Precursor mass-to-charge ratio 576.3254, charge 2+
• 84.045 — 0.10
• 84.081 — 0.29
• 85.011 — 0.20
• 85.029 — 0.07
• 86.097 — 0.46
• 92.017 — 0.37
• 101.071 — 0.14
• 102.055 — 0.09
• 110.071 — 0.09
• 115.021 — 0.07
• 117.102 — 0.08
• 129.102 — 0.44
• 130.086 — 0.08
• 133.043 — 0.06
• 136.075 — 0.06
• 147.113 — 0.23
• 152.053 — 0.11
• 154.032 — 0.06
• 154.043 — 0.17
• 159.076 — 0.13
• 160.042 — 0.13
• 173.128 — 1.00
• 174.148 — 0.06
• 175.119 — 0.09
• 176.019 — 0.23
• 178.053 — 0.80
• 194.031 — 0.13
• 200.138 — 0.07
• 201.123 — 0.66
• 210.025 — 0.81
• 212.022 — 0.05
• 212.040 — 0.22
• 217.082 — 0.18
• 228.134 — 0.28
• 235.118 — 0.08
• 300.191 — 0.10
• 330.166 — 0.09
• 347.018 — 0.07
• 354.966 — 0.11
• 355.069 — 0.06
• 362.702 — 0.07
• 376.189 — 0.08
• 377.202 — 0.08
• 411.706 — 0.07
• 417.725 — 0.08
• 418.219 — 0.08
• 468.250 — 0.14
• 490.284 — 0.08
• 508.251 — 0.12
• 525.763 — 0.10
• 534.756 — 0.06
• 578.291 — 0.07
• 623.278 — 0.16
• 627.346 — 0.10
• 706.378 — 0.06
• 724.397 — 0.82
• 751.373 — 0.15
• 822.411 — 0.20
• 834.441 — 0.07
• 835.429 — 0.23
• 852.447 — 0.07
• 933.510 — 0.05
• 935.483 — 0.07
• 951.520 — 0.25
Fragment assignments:
147.113: y1
377.202: y3
490.284: y4
627.346: y5
724.397: y6
362.702: y6^2
852.447: y7
951.520: y8
201.123: b2
300.191: b3
129.102: y1-H2O
130.086: y1-NH3
834.441: y7-H2O
835.429: y7-NH3
417.725: y7-H2O^2
418.219: y7-NH3^2
933.510: y8-H2O
173.128: a2
578.291: internal PHLTE
84.045: E-H2O immonium
84.081: K-NH3 immonium
86.097: L/I immonium
101.071: Q immonium
102.055: E immonium
110.071: H immonium
Interpretation: SIVQPHLTEK (prob. 99%)
PTMs: none
Chemical formula: C51H86N14O16
Error: +1.4 ppm
Matched intensity: 49%
Cleavages seen: 7 of 9
Neutral mass: 1150.636 Da
Probably mixed in: TDLAKDEFGR (2+, m/z 576.29): y1 175.119, b2 217.082, b3 330.166, y4 508.251, y5 623.278, y6 751.373, y7 822.411

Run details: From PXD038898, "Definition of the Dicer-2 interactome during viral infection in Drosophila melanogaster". The sample is from Drosophila melanogaster. Sample details: material: whole adult flies; extract: anti-GFP immunoprecipitate. Cleaved with trypsin. Recorded on Q Exactive.